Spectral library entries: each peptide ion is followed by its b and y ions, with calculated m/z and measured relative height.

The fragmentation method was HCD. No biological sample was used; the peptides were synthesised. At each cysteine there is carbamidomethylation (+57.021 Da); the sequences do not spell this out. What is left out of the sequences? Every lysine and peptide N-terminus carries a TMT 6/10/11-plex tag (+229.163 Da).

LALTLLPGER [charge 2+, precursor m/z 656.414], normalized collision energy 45
175.119	430	y1
343.254	999	b1
414.291	400	b2
458.236	320	y4
527.375	300	b3
628.423	430	b4
741.507	140	b5
854.591	90	b6
898.536	70	y8
969.573	100	y9

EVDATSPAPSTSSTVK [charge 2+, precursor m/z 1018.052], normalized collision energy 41
359.213	579	b1
376.276	609	y1
458.281	280	b2
475.344	150	y2
573.308	999	b3
576.392	140	y3
644.345	370	b4
663.424	190	y4
745.393	290	b5
750.456	130	y5
832.425	290	b6
851.504	70	y6
1000.515	210	b8
1035.588	420	y8
1106.625	60	y9
1203.678	320	y10
1290.710	110	y11

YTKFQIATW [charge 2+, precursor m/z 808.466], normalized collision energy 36
205.097	70	y1
306.145	60	y2
393.234	80	b1
494.281	40	b2
499.807	150	b4^2+
563.837	999	b5^2+
620.379	440	b6^2+
655.897	420	b7^2+
706.421	150	b8^2+
851.539	40	b3
998.608	40	b4
1122.651	10	y7
1126.666	100	b5
1223.699	30	y8
1239.750	40	b6
1310.787	20	b7

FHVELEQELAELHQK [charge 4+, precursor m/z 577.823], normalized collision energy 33
257.652	240	b2^2+
307.187	220	b3^2+
321.200	250	y3^2+
371.708	999	b4^2+
376.276	320	y1
377.239	120	b1
377.742	150	y4^2+
428.250	300	b5^2+
442.264	70	y5^2+
477.782	200	y6^2+
492.771	230	b6^2+
504.334	480	y2
514.298	799	b2
534.324	230	y7^2+
556.801	120	b7^2+
598.845	210	y8^2+
613.366	150	b3
621.322	300	b8^2+
641.393	350	y3
662.875	180	y9^2+
677.864	100	b9^2+
713.382	50	b10^2+
727.396	210	y10^2+
742.409	210	b4
754.477	110	y4
777.904	30	b11^2+
783.938	150	y11^2+
848.459	90	y12^2+
855.493	60	b5
883.520	70	y5
954.557	80	y6
984.535	70	b6
1067.641	20	y7
1196.684	10	y8

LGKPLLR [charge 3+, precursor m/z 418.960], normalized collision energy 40
175.119	999	y1
249.674	10	y4^2+
288.203	70	y2
343.254	140	b1
379.270	949	b3^2+
400.276	130	b2
401.287	50	y3
427.797	90	b4^2+
428.303	60	y5^2+
456.813	130	y6^2+
484.339	290	b5^2+
498.340	240	y4
912.619	30	y6

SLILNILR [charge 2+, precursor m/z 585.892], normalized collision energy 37
175.119	768	y1
288.203	77	y2
317.202	192	b1
401.287	38	y3
430.286	269	b2
543.370	538	b3
628.414	115	y5
656.454	423	b4
741.498	154	y6
770.497	999	b5
854.582	192	y7
883.581	384	b6
996.665	154	b7

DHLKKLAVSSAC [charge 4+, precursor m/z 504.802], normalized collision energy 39
179.048	999	y1
241.632	20	b2^2+
250.086	100	y2
318.204	30	b4^3+
345.197	200	b1
437.290	100	b5^3+
474.985	180	b6^3+
476.803	40	b4^2+
482.256	70	b2
498.664	509	b7^3+
531.687	280	b8^3+
560.697	310	b9^3+
589.708	160	b10^3+
595.340	20	b3
613.387	20	b11^3+
655.432	30	b5^2+
711.974	20	b6^2+
747.492	30	b7^2+
840.542	10	b9^2+

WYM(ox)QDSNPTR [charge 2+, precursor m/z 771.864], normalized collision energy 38
175.119	320	y1
276.167	20	y2
373.219	200	y3
416.250	500	b1
487.262	80	y4
574.294	999	y5
579.313	270	b2
689.321	70	y6
726.348	50	b3
817.380	100	y7
854.407	10	b4
969.434	60	b5
1056.466	10	b6
1127.479	20	y9
1170.509	40	b7

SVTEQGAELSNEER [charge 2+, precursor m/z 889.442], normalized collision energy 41
175.119	809	y1
304.162	619	y2
317.202	999	b1
416.271	430	b2
433.204	90	y3
517.318	400	b3
547.247	100	y4
634.279	170	y5
646.361	440	b4
747.363	340	y6
774.419	270	b5
831.441	380	b6
876.406	80	y7
902.478	270	b7
947.443	80	y8
1004.464	240	y9
1031.521	350	b8
1132.523	170	y10
1144.605	50	b9
1231.637	20	b10
1261.566	100	y11
1362.613	160	y12
1461.682	70	y13
1474.722	10	b12
1603.765	70	b13

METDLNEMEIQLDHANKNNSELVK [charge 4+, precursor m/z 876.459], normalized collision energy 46
361.211	110	b1
376.276	230	y1
459.777	10	y6^2+
475.344	90	y2
490.253	160	b2
588.428	60	y3
591.301	90	b3
706.328	999	b4
717.471	30	y4
752.448	30	y9^2+
787.967	30	y10^2+
804.503	40	y5
819.412	310	b5
856.496	50	y11^2+
914.010	10	y12^2+
918.546	40	y6
933.455	320	b6
1032.589	30	y7
1062.497	300	b7
1193.538	70	b8
1322.581	90	b9